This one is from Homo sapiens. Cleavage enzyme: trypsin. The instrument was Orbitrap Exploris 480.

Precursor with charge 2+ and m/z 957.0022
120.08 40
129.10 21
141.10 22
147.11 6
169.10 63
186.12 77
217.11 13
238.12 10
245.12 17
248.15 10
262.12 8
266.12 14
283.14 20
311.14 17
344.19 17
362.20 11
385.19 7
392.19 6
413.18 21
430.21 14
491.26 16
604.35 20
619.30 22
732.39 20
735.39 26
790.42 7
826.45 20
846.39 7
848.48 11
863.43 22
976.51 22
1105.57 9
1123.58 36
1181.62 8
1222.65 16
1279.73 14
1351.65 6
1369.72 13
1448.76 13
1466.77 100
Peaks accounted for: y12 = 1466.77; immonium F = 120.08; y9 = 1123.58; internal-PFVFLM = 735.39; y5 = 619.30; y8 = 976.51; y7 = 863.43; y1-H2O = 129.10; internal-PFVFL = 604.35; y13(2+) = 826.45; y6 = 732.39; y3-H2O = 344.19; internal-PFVF = 491.26; y10 = 1222.65; b3-NH3 = 430.21; y11 = 1369.72; y12-H2O = 1448.76; y3 = 362.20; y9-H2O = 1105.57; b9 = 1181.62; b6 = 790.42; y1 = 147.11
Rank 1: FNK(+57.02)PFVFLMIEQNTK
Conf.: good
Formula: C90H137N21O23S; Theoretical neutral mass: 1911.9917 Da; Error: -1.0 ppm; Matched intensity: 58%; Bond coverage: 11 of 14; Species: Homo sapiens; Observed mass: 1911.990 Da